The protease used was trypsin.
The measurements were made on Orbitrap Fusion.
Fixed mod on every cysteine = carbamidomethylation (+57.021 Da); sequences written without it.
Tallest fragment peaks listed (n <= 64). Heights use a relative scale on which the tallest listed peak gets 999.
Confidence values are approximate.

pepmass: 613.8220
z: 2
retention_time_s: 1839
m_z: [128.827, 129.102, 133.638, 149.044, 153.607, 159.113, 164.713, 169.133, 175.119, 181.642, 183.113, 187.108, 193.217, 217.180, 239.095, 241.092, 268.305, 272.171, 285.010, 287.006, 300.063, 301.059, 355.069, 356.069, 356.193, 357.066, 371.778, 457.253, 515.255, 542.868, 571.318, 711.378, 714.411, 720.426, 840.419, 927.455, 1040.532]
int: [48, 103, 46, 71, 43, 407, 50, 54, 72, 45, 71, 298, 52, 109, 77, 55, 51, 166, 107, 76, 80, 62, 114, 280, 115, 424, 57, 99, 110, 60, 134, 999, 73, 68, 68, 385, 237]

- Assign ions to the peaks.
  711.378 [y7], 159.113 [a2], 927.455 [y9], 187.108 [b2], 1040.532 [y10], 272.171 [y2], 356.193 [y7++], 515.255 [y5], 175.119 [y1], 840.419 [y8]

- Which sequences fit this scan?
  SVLSEPVGGEPR
How sure: 99%

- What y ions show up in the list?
  y1, y2, y5, y7, y8, y9 and y10.